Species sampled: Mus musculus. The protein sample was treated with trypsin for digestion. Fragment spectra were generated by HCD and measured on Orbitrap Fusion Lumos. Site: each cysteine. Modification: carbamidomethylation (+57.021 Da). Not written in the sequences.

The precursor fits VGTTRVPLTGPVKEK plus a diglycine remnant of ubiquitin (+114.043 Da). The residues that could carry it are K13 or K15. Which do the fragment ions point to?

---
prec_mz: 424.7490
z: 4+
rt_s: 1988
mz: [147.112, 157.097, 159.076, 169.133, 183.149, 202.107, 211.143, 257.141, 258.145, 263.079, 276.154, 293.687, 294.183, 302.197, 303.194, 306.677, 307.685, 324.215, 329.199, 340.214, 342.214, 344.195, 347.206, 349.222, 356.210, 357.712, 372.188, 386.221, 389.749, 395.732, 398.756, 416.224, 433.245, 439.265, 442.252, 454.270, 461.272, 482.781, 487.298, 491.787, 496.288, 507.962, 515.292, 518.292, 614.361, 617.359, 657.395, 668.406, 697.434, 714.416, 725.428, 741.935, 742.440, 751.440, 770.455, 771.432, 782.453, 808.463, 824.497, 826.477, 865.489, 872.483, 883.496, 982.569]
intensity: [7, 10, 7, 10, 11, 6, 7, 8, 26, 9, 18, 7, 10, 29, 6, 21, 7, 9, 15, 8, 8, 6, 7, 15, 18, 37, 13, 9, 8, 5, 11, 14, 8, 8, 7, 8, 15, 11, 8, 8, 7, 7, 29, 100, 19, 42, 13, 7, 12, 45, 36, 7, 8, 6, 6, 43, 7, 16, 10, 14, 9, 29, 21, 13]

The answer is K13, corresponding to VGTTRVPLTGPVK[GG]EK. With the modification on K13 there is a fit to y(1) at 147.112 and y(2) at 276.154; with it on K15 there is not.

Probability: 98%
Fragment assignments:
- y(1), 147.112
- b(2), 157.097
- int. GT, 159.076
- int. PL-CO, 183.149
- int. PL, 211.143
- b(3), 258.145
- y(2), 276.154
- b(6) 2+, 307.685
- y(8) 3+, 329.199
- int. VK[GG], 342.214
- int. K[GG]E-CO, 344.195
- b(7)-H2O 2+, 347.206
- b(7) 2+, 356.210
- y(5) 2+, 357.712
- int. K[GG]E, 372.188
- y(6) 2+, 386.221
- int. GTTR, 416.224
- int. PVK[GG], 439.265
- b(9)-H2O 2+, 454.270
- b(10)-H2O 2+, 482.781
- a(5), 487.298
- b(10) 2+, 491.787
- int. GPVK[GG], 496.288
- b(5), 515.292
- y(3), 518.292
- b(6), 614.361
- y(4), 617.359
- y(5), 714.416
- y(13) 2+, 770.455
- y(6), 771.432
- b(8), 824.497
- y(7), 872.483
- b(10), 982.569